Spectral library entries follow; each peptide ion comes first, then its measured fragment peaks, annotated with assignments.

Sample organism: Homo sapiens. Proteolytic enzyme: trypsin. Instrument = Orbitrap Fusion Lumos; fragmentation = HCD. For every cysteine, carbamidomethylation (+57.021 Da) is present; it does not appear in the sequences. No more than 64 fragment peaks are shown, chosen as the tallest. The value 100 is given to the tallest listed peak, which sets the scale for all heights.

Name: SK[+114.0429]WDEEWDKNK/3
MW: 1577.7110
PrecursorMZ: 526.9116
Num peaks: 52
136.075 21
141.102 14
147.112 14 y_1
159.091 56 imm W
171.113 11
175.119 7
178.208 69
178.228 52
190.816 8
214.120 18
223.176 8
226.121 13
238.119 15
242.152 7
244.169 9
245.078 13 internal DE
255.146 15
261.155 21 y_2
271.141 32
284.198 9
285.088 16
292.494 8
294.375 9
295.142 11
302.111 10
330.179 16 b_2
337.169 10 y_5-NH3²⁺
345.684 24 y_5²⁺
389.250 22 y_3
410.207 13 y_6²⁺
416.259 8
431.155 11 internal WDE
470.748 19
474.730 21 y_7²⁺
478.893 15
488.897 19
504.280 27 y_4
507.904 35
517.242 9
532.239 27 y_8²⁺
576.750 12
616.769 34 y_9-NH3²⁺
625.280 100 y_9²⁺
690.358 35 y_5
718.355 11
732.847 21
770.421 10
819.399 18 y_6
940.485 23
948.439 18 y_7
1058.411 11 b_7-NH3
1063.469 17 y_8
P(correct): 0.99

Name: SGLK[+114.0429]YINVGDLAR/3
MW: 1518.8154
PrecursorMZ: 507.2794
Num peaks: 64
129.101 8
136.075 19 imm Y
141.102 5
143.117 3
147.112 6
175.118 11 y_1
178.203 5
178.223 16
181.096 4
186.123 6
199.180 16
201.123 5 internal DL-CO
219.148 10
227.174 10
229.118 9 internal DL
244.165 4
246.156 5 y_2
249.159 13 internal YI-CO
271.139 5 internal NVG
277.153 3 internal YI
301.187 14
352.214 4
359.239 32 y_3
376.185 9
389.252 5
406.206 10 internal K[+114.0429]Y
420.993 4
474.266 14 y_4
489.270 7
500.283 9 b_4
519.288 12 internal LK[+114.0429]Y
531.288 100 y_5
590.830 4
591.325 6
602.347 6
604.337 8
618.337 9
630.356 28 y_6
633.336 4 internal K[+114.0429]YIN
635.349 6 a_5
640.334 4
648.342 5
663.345 24 b_5
689.383 5
713.423 5
719.369 21
727.372 10 y_7-NH3
728.394 5
729.402 5
744.399 35 y_7
755.370 5
760.410 7 parent²⁺
765.409 4
776.430 11 b_6
818.434 22
828.487 3
840.465 5
857.483 3 y_8
873.429 6
874.449 4
890.464 13 b_7
915.512 4
917.501 6
1064.574 6
P(correct): 0.99